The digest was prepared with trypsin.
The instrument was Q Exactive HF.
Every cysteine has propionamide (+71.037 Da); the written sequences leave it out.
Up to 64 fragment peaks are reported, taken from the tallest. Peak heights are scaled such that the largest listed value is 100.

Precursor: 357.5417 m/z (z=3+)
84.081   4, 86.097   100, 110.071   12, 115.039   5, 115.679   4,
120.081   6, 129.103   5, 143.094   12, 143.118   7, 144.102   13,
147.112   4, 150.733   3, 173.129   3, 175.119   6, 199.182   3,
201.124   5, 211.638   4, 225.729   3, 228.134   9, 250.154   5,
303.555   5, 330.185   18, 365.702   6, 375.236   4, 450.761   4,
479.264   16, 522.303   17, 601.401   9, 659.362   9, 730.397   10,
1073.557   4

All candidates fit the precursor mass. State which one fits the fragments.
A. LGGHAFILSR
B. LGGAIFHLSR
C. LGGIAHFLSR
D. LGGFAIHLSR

C fits best. The matched b and y ions number 5 for A, 7 for B, 10 for C and 5 for D.

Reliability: 99%
Fragment assignments: L/I immonium = 86.097, H immonium = 110.071, F immonium = 120.081, a2 = 143.118, internal LS-28 = 173.129, y1 = 175.119, internal LS = 201.124, b3 = 228.134, y5^2 = 330.185, y6^2 = 365.702, y3 = 375.236, y8^2 = 450.761, y9^2 = 479.264, y4 = 522.303, y5 = 659.362, y6 = 730.397